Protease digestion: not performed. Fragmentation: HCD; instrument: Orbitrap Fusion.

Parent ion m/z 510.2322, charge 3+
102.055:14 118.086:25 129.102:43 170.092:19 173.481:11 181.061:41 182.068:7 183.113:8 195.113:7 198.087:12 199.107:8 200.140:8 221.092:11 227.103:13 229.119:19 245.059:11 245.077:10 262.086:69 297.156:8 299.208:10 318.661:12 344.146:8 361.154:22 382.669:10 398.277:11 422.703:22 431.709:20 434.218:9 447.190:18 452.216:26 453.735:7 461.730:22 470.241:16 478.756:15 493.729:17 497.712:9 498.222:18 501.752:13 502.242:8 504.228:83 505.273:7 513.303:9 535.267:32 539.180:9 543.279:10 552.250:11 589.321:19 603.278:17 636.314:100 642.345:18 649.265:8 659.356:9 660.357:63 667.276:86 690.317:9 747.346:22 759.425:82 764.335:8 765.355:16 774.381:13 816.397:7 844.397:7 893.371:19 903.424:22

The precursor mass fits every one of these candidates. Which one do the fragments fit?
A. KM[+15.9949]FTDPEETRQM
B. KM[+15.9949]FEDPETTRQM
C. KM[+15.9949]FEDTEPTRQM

B

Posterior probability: 0.99
Fragment ions: {"636.314": "y5", "667.276": "b5", "504.228": "precursor-H2O+++", "535.267": "y4", "747.346": "y6-H2O", "422.703": "y7-H2O++", "431.709": "y7++", "893.371": "b7", "447.190": "b7++", "603.278": "b5-CH4SO", "765.355": "y6", "102.055": "imm. E", "318.661": "y5++", "552.250": "b4", "382.669": "b6++", "690.317": "b11++", "497.712": "b8++", "434.218": "y3", "539.180": "internal M[+15.9949]FED", "764.335": "b6", "649.265": "b5-H2O", "844.397": "y7-H2O"}